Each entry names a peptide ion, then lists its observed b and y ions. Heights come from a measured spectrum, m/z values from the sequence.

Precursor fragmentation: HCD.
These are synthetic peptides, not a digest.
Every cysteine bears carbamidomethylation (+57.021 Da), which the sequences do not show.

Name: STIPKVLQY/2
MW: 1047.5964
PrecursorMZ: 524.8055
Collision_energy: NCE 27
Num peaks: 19
182.081 18 y1
189.087 15 b2
302.171 4 b3
310.140 4 y2
370.239 1 b7++
374.224 8 y6++
399.224 1 b4
423.224 1 y3
430.766 12 y7++
434.269 3 b8++
522.292 1 y4
527.319 1 b5
626.387 3 b6
650.387 2 y5
739.471 8 b7
747.440 100 y6
860.524 12 y7
867.530 12 b8
961.572 1 y8

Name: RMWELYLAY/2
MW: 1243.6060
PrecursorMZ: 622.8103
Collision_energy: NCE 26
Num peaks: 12
182.081 76 y1
253.118 49 y2
288.149 3 b2
366.202 6 y3
440.213 21 b6++
496.755 23 b7++
532.273 10 b8++
603.271 6 b4
716.355 34 b5
879.418 94 b6
992.502 100 b7
1063.539 57 b8

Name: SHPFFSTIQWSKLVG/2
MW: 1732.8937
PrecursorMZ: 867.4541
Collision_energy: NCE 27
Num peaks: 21
225.098 100 b2
288.192 1 y3
322.151 2 b3
416.287 4 y4
469.219 3 b4
503.319 4 y5
616.288 7 b5
689.398 5 y6
723.862 7 b12++
755.409 10 y13++
780.404 38 b13++
817.457 4 y7
829.938 28 b14++
917.452 5 b8
930.541 1 y8
1045.510 13 b9
1118.620 5 y10
1231.589 9 b10
1265.689 2 y11
1318.621 8 b11
1509.810 36 y13

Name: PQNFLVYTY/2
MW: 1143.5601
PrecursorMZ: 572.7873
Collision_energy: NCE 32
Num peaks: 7
182.081 100 y1
226.119 25 b2
283.129 85 y2
340.162 40 b3
487.230 52 b4
600.314 49 b5
699.382 57 b6